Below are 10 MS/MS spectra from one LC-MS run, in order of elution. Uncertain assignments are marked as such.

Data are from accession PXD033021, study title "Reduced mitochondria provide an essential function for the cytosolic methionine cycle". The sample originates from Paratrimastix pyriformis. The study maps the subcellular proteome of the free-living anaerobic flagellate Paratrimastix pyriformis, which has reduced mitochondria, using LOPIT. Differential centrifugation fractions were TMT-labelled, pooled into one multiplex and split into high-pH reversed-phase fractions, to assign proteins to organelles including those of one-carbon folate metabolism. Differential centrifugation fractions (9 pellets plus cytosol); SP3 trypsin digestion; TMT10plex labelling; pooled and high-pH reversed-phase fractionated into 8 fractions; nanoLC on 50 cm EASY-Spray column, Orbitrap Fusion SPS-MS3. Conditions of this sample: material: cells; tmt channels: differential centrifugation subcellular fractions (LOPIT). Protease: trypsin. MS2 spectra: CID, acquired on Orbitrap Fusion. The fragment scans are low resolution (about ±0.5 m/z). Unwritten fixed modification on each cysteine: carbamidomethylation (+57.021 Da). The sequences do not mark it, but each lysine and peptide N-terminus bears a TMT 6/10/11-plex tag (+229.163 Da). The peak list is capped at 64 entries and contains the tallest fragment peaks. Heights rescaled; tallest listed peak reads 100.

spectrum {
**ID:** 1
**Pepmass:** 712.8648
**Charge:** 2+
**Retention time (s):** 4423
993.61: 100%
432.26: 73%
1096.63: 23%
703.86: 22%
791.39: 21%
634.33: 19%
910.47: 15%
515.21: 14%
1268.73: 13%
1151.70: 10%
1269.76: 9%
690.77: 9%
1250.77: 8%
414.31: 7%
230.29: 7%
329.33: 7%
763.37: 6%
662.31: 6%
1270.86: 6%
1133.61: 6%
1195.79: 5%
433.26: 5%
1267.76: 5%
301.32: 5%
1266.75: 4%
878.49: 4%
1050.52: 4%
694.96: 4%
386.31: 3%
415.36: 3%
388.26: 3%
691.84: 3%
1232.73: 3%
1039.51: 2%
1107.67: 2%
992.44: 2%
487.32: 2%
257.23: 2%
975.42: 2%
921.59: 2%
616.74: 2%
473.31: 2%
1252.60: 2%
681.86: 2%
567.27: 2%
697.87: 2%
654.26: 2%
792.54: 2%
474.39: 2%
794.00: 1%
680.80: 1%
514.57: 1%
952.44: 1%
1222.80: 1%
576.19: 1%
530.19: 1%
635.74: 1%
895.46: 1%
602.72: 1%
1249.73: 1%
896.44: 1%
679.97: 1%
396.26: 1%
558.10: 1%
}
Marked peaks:
993.61	b7
432.26	y4
1096.63	y10
703.86	p-H2O++
791.39	b5
634.33	y6
910.47	y8
515.21	b3
1151.70	b9
1250.77	b10
414.31	y4-H2O
329.33	b1
763.37	y7
662.31	b4
1133.61	b9-H2O
433.26	y4 iso1
301.32	a1
878.49	b6
1050.52	b8
386.31	b2
1232.73	b10-H2O
1039.51	y9
487.32	a3
257.23	y2-NH3
975.42	b7-H2O
792.54	b5 iso1
Putative peptide: VGEFESN(+0.98)GTVR, near certain
Explained intensity: 77%
Species: Paratrimastix pyriformis
Observed mass: 1423.715 Da

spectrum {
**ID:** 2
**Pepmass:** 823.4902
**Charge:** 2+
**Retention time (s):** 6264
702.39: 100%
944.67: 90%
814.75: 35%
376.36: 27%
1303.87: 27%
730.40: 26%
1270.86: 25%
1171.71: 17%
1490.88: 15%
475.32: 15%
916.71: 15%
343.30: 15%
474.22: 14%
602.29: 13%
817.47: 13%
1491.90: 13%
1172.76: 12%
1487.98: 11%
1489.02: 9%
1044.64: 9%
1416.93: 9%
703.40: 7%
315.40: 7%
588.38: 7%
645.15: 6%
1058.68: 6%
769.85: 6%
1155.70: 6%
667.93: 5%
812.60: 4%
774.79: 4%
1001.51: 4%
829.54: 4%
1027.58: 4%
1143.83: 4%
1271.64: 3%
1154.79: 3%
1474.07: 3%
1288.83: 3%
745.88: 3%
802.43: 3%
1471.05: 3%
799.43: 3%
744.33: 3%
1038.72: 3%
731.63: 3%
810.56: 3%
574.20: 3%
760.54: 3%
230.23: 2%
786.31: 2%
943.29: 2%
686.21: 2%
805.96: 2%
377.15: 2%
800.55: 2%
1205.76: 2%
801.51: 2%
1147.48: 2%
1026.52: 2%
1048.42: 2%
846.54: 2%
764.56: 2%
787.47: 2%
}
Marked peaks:
702.39	y5
944.67	b6
814.75	p-H2O++
376.36	y1
1303.87	y10
730.40	b4
1270.86	b10
1171.71	b9
475.32	y2
916.71	y7
343.30	b1
474.22	b2
602.29	b3
817.47	y6
1044.64	y8
703.40	y5 iso1
315.40	a1
588.38	y3
1058.68	b8
1155.70	y9-NH3
812.60	b5-NH3
1001.51	b7
829.54	b5
1027.58	y8-NH3
Putative peptide: IMQQVN(+0.98)GGLVK, near certain
Explained intensity: 74%
Species: Paratrimastix pyriformis
Observed mass: 1644.966 Da

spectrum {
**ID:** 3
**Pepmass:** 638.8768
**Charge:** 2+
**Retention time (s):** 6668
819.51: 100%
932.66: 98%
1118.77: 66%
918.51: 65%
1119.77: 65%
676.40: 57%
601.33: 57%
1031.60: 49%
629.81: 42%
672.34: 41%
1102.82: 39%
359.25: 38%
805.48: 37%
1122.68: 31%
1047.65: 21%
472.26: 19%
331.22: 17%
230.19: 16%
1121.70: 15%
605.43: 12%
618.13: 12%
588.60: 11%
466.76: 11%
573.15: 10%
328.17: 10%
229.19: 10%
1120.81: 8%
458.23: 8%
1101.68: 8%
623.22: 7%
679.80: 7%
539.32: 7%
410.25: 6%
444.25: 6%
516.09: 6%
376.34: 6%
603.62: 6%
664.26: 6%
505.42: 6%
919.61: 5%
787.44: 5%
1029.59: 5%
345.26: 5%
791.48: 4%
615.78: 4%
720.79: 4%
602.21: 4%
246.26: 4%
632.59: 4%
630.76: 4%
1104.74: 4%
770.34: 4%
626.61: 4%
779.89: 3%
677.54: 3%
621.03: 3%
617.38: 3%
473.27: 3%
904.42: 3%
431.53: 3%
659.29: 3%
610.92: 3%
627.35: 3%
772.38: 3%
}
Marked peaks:
819.51	b5
932.66	b6
918.51	y8
676.40	y6
601.33	b3
1031.60	b7
629.81	p-H2O++
672.34	b4
359.25	b1
805.48	y7
472.26	b2
331.22	a1
605.43	y5
328.17	y3-NH3
229.19	y2-NH3
458.23	y4
444.25	a2
919.61	y8 iso1
787.44	y7-H2O
345.26	y3
791.48	a5
602.21	b3 iso1
246.26	y2
677.54	y6 iso1
473.27	b2 iso1
Putative peptide: ELEAFIVAR, near certain
Explained intensity: 62%
Species: Paratrimastix pyriformis
Observed mass: 1275.739 Da

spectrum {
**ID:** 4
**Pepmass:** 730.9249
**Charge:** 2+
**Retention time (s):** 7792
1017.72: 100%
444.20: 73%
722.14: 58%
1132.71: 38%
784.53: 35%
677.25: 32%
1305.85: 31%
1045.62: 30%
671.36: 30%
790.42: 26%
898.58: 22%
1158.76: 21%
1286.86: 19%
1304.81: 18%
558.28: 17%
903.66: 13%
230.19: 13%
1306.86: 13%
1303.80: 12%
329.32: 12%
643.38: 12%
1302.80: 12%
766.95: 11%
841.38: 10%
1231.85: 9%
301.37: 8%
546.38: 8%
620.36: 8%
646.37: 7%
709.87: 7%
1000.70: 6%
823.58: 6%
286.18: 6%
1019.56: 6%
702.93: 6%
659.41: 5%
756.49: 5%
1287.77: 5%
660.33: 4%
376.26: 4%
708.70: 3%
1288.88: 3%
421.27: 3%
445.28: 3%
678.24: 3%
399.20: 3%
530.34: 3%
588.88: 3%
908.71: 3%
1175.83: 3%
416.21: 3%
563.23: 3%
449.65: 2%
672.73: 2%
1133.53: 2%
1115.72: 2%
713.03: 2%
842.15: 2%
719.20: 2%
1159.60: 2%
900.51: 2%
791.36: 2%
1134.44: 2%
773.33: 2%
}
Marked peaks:
1017.72	y9
444.20	b2
722.14	p-H2O++
1132.71	y10
784.53	b5
677.25	y6
1045.62	b8
671.36	b4
790.42	y7
898.58	b7
1158.76	b9
1286.86	b10
558.28	b3
903.66	y8
329.32	b1
643.38	a4
841.38	b6
301.37	a1
546.38	y4-NH3
620.36	y5
1000.70	y9-NH3
823.58	b6-H2O
286.18	y2-NH3
659.41	y6-H2O
756.49	a5
1287.77	b10 iso1
445.28	b2 iso1
678.24	y6 iso1
399.20	y3-NH3
530.34	a3
563.23	y4
1133.53	y10 iso1
1115.72	y10-NH3
1159.60	b9 iso1
791.36	y7 iso1
Putative peptide: VN(+0.98)NLLGGFIQR, near certain
Explained intensity: 77%
Species: Paratrimastix pyriformis
Observed mass: 1459.835 Da

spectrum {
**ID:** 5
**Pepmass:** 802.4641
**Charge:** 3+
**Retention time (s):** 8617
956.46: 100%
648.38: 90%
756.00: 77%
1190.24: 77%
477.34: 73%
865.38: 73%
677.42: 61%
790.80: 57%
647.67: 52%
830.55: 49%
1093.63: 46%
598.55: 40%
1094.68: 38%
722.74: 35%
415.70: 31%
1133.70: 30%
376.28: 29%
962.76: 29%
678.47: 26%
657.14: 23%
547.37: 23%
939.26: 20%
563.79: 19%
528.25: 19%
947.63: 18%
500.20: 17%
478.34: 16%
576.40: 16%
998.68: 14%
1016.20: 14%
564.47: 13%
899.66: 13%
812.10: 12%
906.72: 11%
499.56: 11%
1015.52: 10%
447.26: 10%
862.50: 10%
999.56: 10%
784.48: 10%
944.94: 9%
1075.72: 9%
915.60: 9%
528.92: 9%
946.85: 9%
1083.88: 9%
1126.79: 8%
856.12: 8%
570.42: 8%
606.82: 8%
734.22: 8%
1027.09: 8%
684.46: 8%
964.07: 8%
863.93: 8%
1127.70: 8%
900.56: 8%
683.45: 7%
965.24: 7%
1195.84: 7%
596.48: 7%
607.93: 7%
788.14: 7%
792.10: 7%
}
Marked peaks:
477.34	y2
865.38	b16++
677.42	y4
830.55	y6-NH3
1093.63	y8
598.55	b11-H2O++
1094.68	y8 iso1
722.74	b13++
376.28	y1
678.47	y4 iso1
657.14	b12++
547.37	y8++
563.79	b10++
478.34	y2 iso1
576.40	y3
998.68	b8
899.66	b7
906.72	b17-H2O++
1015.52	b19++
999.56	b8 iso1
784.48	b6
915.60	b17++
1126.79	b10
856.12	b16-H2O++
570.42	b4
900.56	b7 iso1
683.45	b5
1195.84	b11-H2O
Putative peptide: VAVALTDVGASVMN(+0.98)GITVTK, very likely
Explained intensity: 46%
Species: Paratrimastix pyriformis
Observed mass: 2404.370 Da

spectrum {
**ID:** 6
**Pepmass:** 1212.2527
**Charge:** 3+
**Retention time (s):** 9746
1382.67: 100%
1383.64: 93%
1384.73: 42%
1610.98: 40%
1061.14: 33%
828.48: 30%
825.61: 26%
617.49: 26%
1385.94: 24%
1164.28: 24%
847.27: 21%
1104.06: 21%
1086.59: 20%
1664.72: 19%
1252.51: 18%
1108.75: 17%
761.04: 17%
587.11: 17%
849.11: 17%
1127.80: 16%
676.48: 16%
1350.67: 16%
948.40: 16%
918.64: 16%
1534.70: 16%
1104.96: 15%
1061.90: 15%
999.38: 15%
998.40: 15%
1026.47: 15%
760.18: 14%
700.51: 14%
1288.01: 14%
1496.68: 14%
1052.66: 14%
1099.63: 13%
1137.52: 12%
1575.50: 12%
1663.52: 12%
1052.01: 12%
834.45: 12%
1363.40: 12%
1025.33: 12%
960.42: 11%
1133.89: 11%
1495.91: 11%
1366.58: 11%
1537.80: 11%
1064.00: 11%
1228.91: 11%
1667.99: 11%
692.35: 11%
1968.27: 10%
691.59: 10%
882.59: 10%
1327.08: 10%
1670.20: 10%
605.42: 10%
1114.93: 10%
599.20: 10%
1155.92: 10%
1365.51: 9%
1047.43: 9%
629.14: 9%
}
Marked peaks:
1382.67	y12
1383.64	y12 iso1
1061.14	b19-H2O++
847.27	b6
1350.67	b11
948.40	b16++
999.38	b8-H2O
998.40	y8
760.18	b5
1496.68	b27++
1099.63	y9
834.45	y15++
960.42	b7
1365.51	y12-NH3
629.14	b4
Putative peptide: GVQDMSLGSFVADLDMATALPGETPCVVCAHR selected as M+1, very likely
Explained intensity: 34%
Species: Paratrimastix pyriformis
Observed mass: 3633.736 Da (M+1 peak)

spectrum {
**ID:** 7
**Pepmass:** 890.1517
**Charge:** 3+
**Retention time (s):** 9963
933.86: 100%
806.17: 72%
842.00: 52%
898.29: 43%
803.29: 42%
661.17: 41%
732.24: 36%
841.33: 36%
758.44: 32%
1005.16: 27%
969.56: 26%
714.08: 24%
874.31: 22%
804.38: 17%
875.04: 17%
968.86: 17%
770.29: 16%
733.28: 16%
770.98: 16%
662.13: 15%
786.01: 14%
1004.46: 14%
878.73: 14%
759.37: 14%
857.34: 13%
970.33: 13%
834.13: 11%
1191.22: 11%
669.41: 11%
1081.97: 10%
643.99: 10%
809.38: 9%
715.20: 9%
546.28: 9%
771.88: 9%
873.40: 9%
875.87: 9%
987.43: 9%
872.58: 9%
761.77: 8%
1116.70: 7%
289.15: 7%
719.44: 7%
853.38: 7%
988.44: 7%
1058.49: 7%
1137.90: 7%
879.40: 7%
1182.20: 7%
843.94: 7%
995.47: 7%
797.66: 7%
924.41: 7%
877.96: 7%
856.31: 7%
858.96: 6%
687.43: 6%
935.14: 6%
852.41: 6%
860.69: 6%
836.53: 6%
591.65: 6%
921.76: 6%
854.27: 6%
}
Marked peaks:
933.86	b17++
806.17	b14++
898.29	b16++
803.29	y7
661.17	y5
732.24	y6
841.33	b15++
758.44	b6
714.08	b12++
874.31	y8
804.38	y7 iso1
968.86	b18++
770.29	b13++
733.28	y6 iso1
662.13	y5 iso1
1004.46	b19++
759.37	b6 iso1
857.34	y8-NH3
669.41	b5-H2O
546.28	y4
987.43	y9
289.15	y2
1058.49	y10
995.47	b19-H2O++
856.31	y8-H2O
687.43	b5
Putative peptide: ALTTAAPLLTDQ(+0.98)LAALAAADQENR, very likely
Explained intensity: 61%
Species: Paratrimastix pyriformis
Observed mass: 2667.433 Da

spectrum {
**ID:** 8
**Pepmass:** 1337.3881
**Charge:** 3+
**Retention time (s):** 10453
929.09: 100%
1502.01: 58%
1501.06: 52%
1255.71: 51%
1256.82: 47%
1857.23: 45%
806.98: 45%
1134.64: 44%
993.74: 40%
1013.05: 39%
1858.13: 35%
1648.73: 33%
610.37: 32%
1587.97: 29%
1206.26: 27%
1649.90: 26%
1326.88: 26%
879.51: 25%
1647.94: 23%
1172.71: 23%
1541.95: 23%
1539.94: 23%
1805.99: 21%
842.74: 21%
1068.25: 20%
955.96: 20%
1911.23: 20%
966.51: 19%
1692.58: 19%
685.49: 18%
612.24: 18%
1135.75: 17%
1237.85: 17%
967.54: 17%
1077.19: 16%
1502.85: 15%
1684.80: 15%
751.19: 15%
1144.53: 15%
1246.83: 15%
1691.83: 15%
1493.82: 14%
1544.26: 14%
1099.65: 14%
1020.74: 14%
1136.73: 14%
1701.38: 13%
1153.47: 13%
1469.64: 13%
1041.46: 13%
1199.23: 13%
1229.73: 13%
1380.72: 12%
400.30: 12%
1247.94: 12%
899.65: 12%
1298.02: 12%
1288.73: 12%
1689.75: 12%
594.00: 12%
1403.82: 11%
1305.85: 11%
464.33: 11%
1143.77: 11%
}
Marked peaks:
929.09	y19++
1502.01	y15 iso1
1501.06	y15
1857.23	y19
806.98	b13++
1134.64	y11
993.74	y20++
1858.13	y19 iso1
610.37	y5
1587.97	y16
1326.88	b10
879.51	y8
1541.95	b12 or y32++
842.74	b14++
1068.25	b19-H2O++
1911.23	b17
966.51	y9
685.49	b4
1135.75	y11 iso1
1237.85	b9-H2O
1077.19	b19++
751.19	y15++
1020.74	y10-NH3
1199.23	y25++
400.30	y3
899.65	a6 or b16++
1403.82	y14
Putative peptide: QVLDELNTIASQAAGGLLEPATSPAPTPASPTAPLQPR selected as M+1, very likely
Explained intensity: 53%
Species: Paratrimastix pyriformis
Observed mass: 4009.142 Da (M+1 peak)

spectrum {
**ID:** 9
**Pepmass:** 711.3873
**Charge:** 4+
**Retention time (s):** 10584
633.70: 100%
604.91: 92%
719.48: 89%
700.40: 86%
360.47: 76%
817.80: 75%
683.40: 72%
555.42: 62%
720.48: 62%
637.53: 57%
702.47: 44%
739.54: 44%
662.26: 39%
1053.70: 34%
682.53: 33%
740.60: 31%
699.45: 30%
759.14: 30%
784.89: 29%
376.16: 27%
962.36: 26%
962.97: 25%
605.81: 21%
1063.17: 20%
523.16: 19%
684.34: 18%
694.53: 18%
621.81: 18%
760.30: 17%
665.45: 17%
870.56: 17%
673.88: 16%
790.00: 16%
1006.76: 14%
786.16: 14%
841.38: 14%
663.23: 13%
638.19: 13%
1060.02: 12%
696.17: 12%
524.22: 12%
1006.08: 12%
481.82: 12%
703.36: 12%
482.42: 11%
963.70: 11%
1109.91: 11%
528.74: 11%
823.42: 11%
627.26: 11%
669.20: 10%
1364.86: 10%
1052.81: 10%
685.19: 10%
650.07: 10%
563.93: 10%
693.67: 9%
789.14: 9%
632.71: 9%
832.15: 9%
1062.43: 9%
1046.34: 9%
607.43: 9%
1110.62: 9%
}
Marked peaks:
604.91	b9++
719.48	y4
360.47	y4++
817.80	y14++
555.42	b8++
637.53	y10++
739.54	y12++
682.53	b11++
784.89	b13++
376.16	y1
962.36	b7
523.16	y2
673.88	b11-H2O++
789.14	y13++
1062.43	b19++
1110.62	b20++
Putative peptide: DQGFDAVFVGVGFPAAN(+0.98)SIPVFK selected as M+1, likely
Observed mass: 2841.520 Da (M+1 peak)

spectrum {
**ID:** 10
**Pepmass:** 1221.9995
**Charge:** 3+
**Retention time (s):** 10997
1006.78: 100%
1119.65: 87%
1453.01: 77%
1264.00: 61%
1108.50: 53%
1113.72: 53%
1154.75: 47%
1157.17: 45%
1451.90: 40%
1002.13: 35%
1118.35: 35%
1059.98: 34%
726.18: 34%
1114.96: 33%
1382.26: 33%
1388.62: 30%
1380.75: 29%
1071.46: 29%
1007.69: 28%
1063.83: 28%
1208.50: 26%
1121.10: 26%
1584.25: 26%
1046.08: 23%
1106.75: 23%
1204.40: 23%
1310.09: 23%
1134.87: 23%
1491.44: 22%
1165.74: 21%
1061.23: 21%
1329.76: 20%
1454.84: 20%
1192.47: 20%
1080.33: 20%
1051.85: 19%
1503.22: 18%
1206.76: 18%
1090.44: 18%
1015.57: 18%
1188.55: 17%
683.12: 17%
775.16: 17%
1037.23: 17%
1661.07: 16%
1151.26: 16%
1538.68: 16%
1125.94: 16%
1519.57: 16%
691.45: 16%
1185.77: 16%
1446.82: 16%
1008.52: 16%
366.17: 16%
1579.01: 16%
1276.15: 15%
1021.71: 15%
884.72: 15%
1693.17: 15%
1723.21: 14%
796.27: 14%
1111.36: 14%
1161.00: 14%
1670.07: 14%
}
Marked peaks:
1006.78	b19-H2O++
1119.65	y9
1264.00	b24-H2O++
1108.50	b21++
1113.72	b9
1451.90	b13
1380.75	b12
1063.83	b20-H2O++
1106.75	y20++
1503.22	y29++
1015.57	b19++
775.16	b14++
1446.82	y28++
1276.15	y24++
884.72	b6
Putative peptide: VMTPILGATPVAAPVVEGPNAETVLPLLTEM(+15.99)MR selected as M+1, toss-up or VMTPILGATPVAAPVVEGPNAETVLPLLTEMM(+15.99)R selected as M+1, toss-up
Localization is not certain.
Species: Paratrimastix pyriformis
Observed mass: 3662.977 Da (M+1 peak)